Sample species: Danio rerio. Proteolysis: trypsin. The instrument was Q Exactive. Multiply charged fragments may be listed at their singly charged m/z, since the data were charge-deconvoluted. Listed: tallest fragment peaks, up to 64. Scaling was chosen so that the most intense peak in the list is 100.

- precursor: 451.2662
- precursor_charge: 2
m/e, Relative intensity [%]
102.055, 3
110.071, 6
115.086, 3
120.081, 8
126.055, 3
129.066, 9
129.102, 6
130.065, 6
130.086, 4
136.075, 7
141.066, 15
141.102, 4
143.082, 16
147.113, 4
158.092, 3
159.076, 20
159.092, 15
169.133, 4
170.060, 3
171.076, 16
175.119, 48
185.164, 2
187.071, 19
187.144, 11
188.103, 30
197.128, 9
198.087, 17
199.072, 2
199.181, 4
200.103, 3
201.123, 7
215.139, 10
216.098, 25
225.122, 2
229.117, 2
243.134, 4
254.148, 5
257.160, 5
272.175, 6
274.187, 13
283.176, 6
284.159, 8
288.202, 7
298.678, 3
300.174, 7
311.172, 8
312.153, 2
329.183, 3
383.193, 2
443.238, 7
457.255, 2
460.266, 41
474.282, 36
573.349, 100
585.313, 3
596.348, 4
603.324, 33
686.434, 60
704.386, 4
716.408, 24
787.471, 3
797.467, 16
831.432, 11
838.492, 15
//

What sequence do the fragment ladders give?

At charge 2+, a precursor m/z of 451.2662 gives a neutral mass of 900.518 Da.

The y ladder begins at 19.018 (water plus a proton) and is read from the C-terminus:
y1 175.119: +156.101 = R
y2 274.187: +99.068 = V
y3 460.266: +186.079 = W
y4 573.349: +113.083 = L/I
y5 686.434: +113.085 = L/I
From the final y ion to the full peptide (MH+): 215.09 = a gap that could be N + T, or Q + S

b-ion series, N-terminus onward, starting at 1.007 (a proton):
b2 216.098: +215.091 = a gap that could be N + T, or Q + S
b3 329.183: +113.085 = L/I

Together the steps give [215.091]LLWVR, with each open stretch written as its mass. Any L could be I.

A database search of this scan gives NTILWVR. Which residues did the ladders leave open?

215.091 = NT (calculated 215.091)
Total: 900.518 Da calculated, 900.518 Da from the precursor.

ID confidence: 0.99
Fragment assignments: y1 +R = 175.119 | y2 +V = 274.187 | y3 +W = 460.266 | y4 +L = 573.349 | y5 +I = 686.434 | b2 +NT = 216.098 | b3 +I = 329.183 | y1-17 = 158.092 | y2-17 = 257.160 | y3-17 = 443.238 | b2-18 = 198.087 | b2-17 = 199.072 | b3-18 = 311.172 | b3-17 = 312.153 | a2 = 188.103 | internal TI-28 = 187.144 | internal TI-18 = 197.128 | internal TI = 215.139 | imm W = 159.092